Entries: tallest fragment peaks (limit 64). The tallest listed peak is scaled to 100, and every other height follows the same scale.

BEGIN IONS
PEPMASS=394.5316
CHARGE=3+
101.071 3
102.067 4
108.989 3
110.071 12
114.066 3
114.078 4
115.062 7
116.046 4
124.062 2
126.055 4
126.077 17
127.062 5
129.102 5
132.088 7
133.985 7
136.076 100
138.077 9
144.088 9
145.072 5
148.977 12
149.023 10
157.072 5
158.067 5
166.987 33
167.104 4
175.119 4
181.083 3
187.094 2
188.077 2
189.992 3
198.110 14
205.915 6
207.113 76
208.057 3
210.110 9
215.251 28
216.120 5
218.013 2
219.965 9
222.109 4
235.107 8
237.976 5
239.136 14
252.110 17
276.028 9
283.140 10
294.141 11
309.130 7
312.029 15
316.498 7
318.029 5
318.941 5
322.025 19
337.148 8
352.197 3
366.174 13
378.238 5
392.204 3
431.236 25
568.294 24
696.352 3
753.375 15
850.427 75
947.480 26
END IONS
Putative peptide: AYPPGQHGQAR
Conf.: 99%
Modified residues: none
Elemental formula: C51H76N18O15
Theoretical neutral mass: 1180.5738 Da
Mass error: -0.7 ppm
Intensity explained: 50%
Bonds covered: 7 of 10
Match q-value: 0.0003
Protein: Small ribosomal subunit protein uS4 (rpsD, P48939)
Location: 29-39
Stretches of unproven order: A1-Y2, G8-A10
Explained peaks: 175.119: y1; 431.236: y4; 216.120: y4^2; 568.294: y5; 696.352: y6; 753.375: y7; 850.427: y8; 947.480: y9; 316.498: y9^3; 235.107: b2; 207.113: a2; 283.140: int. PGQ; 101.071: imm. Q; 110.071: imm. H; 136.076: imm. Y

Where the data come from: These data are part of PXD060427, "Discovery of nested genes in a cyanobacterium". Sample species: Synechocystis sp. PCC 6803. Recorded for this sample: strain: PCC 6803 wild type; material: cells; genotype: wild type carrying rhamnose-inducible FLAG-tagged protein plasmid; medium: CD medium, high-density cultivation; time: 24 h after rhamnose induction; extract: anti-FLAG co-immunoprecipitation eluate. Cleaved with trypsin. The instrument in this experiment was Q Exactive HF. These are deconvoluted peaks, so an ion of higher charge, the precursor included, can appear at its 1+ m/z.